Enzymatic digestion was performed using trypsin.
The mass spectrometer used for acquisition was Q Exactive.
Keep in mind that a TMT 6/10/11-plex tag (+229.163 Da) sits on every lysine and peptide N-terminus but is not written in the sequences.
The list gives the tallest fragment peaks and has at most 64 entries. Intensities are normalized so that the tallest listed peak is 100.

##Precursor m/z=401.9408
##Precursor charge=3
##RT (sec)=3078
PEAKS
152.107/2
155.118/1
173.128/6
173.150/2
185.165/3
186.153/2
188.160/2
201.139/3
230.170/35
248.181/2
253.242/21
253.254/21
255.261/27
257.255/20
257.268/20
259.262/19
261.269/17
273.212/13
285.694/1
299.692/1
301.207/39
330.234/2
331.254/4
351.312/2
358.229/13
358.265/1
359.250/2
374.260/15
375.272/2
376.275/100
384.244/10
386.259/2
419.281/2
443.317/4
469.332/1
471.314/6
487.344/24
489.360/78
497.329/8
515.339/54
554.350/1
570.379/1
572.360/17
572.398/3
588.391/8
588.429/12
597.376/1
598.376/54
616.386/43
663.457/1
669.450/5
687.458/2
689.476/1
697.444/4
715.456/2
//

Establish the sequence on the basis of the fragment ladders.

A precursor at m/z 401.9408 with charge 3+ means a neutral mass of 1202.801 Da.

Take water plus a proton (19.018) as the start and read the y series from the C-terminus:
y1 376.275: +357.257 = K(+229.16)
y2 489.360: +113.085 = L/I
y3 588.429: +99.069 = V
y4 689.476: +101.047 = T
Subtract the last y ion from the whole peptide (MH+): 514.33 = residues left unassigned

b ions, from the N-terminus, starting at a proton (1.007):
b1 301.207: +300.200 = A with the terminal +229.16
b3 515.339: +214.132 = a gap, perhaps L/I + T
b4 616.386: +101.047 = T
b5 715.456: +99.070 = V
From the final b ion to the full peptide (MH+, water subtracted): 470.34 = a gap, perhaps K(+229.16) + L/I

Partial sequence: A<214.132>TVLK. L stands for leucine or isoleucine, which have the same mass.

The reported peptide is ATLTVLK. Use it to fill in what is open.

Gap 214.132 -> TL (214.132)
The whole peptide comes to 1202.800 Da, against 1202.801 measured.

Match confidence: 0.99
Fragment annotation: intact tag (230.170), a1 (273.212), b1 (301.207), y1-H2O (358.265), y1-NH3 (359.250), a2 (374.260), y1 (376.275), b2-H2O (384.244), a3 (487.344), y2 (489.360), b3-H2O (497.329), b3 (515.339), a4 (588.391), y3 (588.429), b4-H2O (598.376), b4 (616.386), a5 (687.458), y4 (689.476), b5-H2O (697.444), b5 (715.456)